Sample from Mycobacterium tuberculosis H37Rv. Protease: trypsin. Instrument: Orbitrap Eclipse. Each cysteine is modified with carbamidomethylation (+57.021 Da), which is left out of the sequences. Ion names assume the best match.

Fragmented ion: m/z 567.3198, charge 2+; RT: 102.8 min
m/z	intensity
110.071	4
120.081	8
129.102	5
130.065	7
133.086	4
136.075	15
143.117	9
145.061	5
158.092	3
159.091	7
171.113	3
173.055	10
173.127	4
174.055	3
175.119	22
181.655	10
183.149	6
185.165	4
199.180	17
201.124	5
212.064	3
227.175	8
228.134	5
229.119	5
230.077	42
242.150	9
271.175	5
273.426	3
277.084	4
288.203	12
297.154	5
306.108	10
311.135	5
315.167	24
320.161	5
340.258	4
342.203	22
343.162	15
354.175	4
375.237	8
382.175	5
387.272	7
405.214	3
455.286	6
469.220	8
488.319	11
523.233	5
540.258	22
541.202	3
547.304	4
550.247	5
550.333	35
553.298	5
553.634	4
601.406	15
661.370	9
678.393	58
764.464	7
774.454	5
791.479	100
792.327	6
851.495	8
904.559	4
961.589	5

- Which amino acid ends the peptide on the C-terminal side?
  Arginine, i.e. R.

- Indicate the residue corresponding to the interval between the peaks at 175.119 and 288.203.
  The difference is 113.084, which corresponds to leucine or isoleucine (L/I), residue mass 113.084.

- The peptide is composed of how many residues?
  10 residues long.

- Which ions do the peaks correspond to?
  136.075	imm(Y)
143.117	int GI-CO
145.061	a2
158.092	y1-NH3
171.113	int GI
173.055	b2
175.119	y1
199.180	int IL-CO
212.064	b3-H2O
227.175	int IL
228.134	int GGI
230.077	b3
242.150	int LQ
271.175	y2-NH3
288.203	y2
315.167	a4
343.162	b4
387.272	y3
405.214	int LQY
550.333	y4
661.370	y5-NH3
678.393	y5
774.454	y6-NH3
791.479	y6
904.559	y7
961.589	y8

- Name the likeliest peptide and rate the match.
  {"N[Deamidated]GGILQYVLR": "very high"}